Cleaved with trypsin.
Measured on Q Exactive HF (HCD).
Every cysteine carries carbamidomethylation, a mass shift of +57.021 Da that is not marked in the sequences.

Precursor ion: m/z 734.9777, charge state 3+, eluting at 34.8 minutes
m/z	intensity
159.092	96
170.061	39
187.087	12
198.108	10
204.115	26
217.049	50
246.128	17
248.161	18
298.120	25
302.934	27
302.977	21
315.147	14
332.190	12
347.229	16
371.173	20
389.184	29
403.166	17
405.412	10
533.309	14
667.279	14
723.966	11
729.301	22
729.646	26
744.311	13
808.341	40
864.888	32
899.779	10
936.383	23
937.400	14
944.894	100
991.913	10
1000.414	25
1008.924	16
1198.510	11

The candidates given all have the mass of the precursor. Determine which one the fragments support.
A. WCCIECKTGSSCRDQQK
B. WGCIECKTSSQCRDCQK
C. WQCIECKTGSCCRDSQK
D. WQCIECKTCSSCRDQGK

D = WQCIECKTCSSCRDQGK. Ion matches (b and y): 1 for A, 1 for B, 6 for C and 10 for D.

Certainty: firm
Annotation: {"W immonium": 159.092, "b2-NH3": 298.120, "b2": 315.147, "y3": 332.190, "int CIE": 403.166, "parent-NH3^3": 729.301, "y13^2": 808.341, "y14^2": 864.888, "b14^2": 936.383, "y8": 937.400, "y15^2": 944.894, "b15^2": 1000.414, "y16^2": 1008.924, "y10": 1198.510}